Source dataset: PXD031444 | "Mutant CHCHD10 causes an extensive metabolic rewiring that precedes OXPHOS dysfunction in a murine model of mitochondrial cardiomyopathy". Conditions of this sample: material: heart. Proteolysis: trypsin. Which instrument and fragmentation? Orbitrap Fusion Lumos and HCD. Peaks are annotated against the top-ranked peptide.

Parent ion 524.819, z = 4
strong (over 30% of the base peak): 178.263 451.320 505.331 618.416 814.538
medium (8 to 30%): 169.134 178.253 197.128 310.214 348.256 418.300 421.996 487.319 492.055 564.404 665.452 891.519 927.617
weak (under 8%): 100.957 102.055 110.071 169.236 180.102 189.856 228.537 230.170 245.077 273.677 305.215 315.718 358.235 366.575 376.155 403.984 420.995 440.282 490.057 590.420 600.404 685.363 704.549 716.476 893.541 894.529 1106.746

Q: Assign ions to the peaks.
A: {"451.320": "y1 +K(tmtpro)", "564.404": "y2 +L", "665.452": "y3 +T", "418.300": "b1 +(tmtpro)-I", "505.331": "b2 +S", "618.416": "b3 +L", "814.538": "b5 +PV", "927.617": "b6 +I", "891.519": "y5-H2O", "487.319": "b2-H2O", "600.404": "b3-H2O", "590.420": "a3", "169.134": "internal-PV-CO", "197.128": "internal-PV", "245.077": "internal-DE", "310.214": "internal-LPV", "376.155": "internal-LM(ox)D", "685.363": "internal-PVILM(ox)D", "102.055": "immonium E", "305.215": "cleaved tag"}

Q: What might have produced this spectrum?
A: (tmtpro)-ISLPVILM(ox)DETLK(tmtpro) (0.99)

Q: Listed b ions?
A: b1, b2, b3, b5 and b6.

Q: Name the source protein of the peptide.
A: Sarcoplasmic/endoplasmic reticulum calcium ATPase 2 (Atp2a2, O55143), residues 972 to 984.

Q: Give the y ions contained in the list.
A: y1, y2 and y3.

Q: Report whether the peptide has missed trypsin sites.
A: Zero missed sites.